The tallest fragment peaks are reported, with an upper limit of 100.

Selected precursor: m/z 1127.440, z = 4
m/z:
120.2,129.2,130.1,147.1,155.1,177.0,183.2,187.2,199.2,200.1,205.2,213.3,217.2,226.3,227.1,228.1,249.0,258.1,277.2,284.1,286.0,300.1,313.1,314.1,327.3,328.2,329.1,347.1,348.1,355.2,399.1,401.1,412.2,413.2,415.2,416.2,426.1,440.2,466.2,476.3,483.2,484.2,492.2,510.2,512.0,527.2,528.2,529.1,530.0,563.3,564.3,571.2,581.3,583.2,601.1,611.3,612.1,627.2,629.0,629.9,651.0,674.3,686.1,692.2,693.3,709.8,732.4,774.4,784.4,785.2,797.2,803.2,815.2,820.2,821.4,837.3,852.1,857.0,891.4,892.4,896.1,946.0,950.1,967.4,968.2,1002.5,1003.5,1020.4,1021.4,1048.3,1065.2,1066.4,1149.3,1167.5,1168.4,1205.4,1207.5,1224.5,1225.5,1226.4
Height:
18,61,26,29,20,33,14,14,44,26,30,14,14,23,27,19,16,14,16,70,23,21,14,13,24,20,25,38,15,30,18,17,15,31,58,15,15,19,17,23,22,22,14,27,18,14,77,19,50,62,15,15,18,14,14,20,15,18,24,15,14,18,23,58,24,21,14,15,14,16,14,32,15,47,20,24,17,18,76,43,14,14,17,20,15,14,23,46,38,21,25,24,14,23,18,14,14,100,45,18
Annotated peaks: no ion series assigned
Peptide matches: no peptide assigned

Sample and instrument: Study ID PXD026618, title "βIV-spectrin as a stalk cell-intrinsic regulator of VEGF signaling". Sample from Mus musculus. Experimental condition: material: endothelial cells; extract: phosphopeptide enrichment, TiO2. Source instrument: Orbitrap Fusion Lumos. The fragment scans are low resolution (about ±0.5 m/z).